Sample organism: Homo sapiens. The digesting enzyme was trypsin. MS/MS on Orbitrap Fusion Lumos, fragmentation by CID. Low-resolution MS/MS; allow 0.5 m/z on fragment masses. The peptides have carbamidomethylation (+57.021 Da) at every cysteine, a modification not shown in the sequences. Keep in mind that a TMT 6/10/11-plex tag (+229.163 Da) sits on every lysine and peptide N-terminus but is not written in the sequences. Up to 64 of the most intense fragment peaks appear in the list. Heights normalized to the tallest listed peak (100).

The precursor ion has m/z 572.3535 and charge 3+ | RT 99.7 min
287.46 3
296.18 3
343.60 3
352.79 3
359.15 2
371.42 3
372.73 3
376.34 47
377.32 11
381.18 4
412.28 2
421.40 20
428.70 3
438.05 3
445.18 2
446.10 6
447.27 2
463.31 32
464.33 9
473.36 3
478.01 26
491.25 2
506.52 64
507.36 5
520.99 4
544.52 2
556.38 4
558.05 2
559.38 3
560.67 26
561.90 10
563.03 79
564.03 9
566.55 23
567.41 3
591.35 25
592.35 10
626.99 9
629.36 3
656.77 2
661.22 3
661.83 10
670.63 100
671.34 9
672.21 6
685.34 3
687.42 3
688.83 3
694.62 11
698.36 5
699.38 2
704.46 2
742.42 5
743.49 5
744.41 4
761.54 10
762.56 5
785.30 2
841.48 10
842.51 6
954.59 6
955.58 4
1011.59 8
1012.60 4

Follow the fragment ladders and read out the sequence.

A precursor at m/z 572.3535 with charge 3+ means a neutral mass of 1714.039 Da.

The y ions, taken from the C-terminus, build up from water plus a proton (19.018):
y1 376.34: +357.32 = K(+229.16)
y2 463.31: +86.97 = S
y3 591.35: +128.04 = Q
y4 704.46: +113.11 = L/I
y5 761.54: +57.08 = G
Final y -> MH+: 953.51 = a stretch that the mass alone does not identify

b ladder, read from the N-terminal end, beginning with a proton (1.007):
b 629.36: +628.35 = a stretch that the mass alone does not identify
b 742.42: +113.06 = L/I
b 841.48: +99.06 = V
b 954.59: +113.11 = L/I
b 1011.59: +57.00 = G

Reading, N- to C-terminus: [628.35 Da]LVLGLQSK (unresolved stretches are given as masses). Leu and Ile weigh the same, so both are written L.

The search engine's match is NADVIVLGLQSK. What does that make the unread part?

(+229.16)-NADV accounts for the 628.35 gap (calc. 628.338).
The peptide's calculated mass is 1714.039 Da.

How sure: high
Ion assignments:
ion	m/z
y1	376.34
y2	463.31
y3	591.35
y4	704.46
y5	761.54
b4	629.36
b5	742.42
b6	841.48
b6 2+	421.40
b7	954.59
b7 2+	478.01
b8	1011.59
b8 2+	506.52
b9 2+	563.03
b10 2+	626.99
b11 2+	670.63
y4-NH3	687.42
precursor-H2O 3+	566.55
y1 M+1	377.32
y2 M+1	464.33
y3 M+1	592.35
y5 M+1	762.56
b6 M+1	842.51
b8 M+1	1012.60